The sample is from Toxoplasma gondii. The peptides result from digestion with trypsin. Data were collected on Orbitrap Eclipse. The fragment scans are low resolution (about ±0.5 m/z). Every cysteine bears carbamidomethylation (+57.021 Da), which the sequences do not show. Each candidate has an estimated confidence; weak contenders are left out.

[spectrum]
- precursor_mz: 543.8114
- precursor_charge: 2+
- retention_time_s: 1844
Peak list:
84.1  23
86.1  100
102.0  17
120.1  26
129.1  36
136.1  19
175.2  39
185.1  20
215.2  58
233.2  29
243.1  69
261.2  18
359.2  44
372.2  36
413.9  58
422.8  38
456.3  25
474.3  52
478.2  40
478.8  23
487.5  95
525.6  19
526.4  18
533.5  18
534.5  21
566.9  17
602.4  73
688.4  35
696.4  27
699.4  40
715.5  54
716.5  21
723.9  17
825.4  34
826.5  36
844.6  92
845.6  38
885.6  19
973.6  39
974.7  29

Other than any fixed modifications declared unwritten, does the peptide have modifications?
Negative.

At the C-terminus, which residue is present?
Arginine, R.

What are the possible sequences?
IEELKDALR
Assignment confidence: secure
Not ruled out: none

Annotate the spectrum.
175.2: y1 | 359.2: y3 | 474.3: y4 | 602.4: y5 | 715.5: y6 | 844.6: y7 | 422.8: y7^2 | 973.6: y8 | 487.5: y8^2 | 243.1: b2 | 372.2: b3 | 456.3: y4-H2O | 215.2: a2 | 716.5: y6 iso1 | 845.6: y7 iso1 | 974.7: y8 iso1

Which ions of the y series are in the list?
y1, y3, y4, y5, y6, y7 and y8.

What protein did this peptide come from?
Uncharacterized protein (TGME49_266080, S8EZ69), residues 488 to 496.